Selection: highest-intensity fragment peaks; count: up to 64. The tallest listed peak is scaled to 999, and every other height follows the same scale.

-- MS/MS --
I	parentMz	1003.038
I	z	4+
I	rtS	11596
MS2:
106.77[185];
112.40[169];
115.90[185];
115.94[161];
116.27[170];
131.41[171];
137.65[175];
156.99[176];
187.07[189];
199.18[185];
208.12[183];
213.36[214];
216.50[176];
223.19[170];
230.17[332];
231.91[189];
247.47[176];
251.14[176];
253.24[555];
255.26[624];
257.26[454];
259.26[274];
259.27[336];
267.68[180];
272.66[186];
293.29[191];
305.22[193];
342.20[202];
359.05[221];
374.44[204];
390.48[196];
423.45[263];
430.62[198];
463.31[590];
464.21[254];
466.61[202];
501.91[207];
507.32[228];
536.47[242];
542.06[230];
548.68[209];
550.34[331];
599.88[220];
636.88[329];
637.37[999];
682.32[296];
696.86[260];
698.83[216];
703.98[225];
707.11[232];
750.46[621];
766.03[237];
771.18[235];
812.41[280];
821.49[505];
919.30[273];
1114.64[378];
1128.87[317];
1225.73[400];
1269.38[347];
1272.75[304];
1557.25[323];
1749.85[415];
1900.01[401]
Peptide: (+229.16)-GK(+229.16)NQLMAAIGMNTEDSSNVLLDLGEQAISSSK(+229.16) (60%)
Peak assignments: 230.17 [cleaved tag], 342.20 [internal LLD], 463.31 [y2], 550.34 [y3], 636.88 [b8 2+], 637.37 [y4], 750.46 [y5], 821.49 [y6], 1272.75 [b8]

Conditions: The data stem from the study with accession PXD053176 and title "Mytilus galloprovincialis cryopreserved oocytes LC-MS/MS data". Species: Mytilus galloprovincialis. Cleaved with trypsin. MS/MS acquired on LTQ Orbitrap Elite.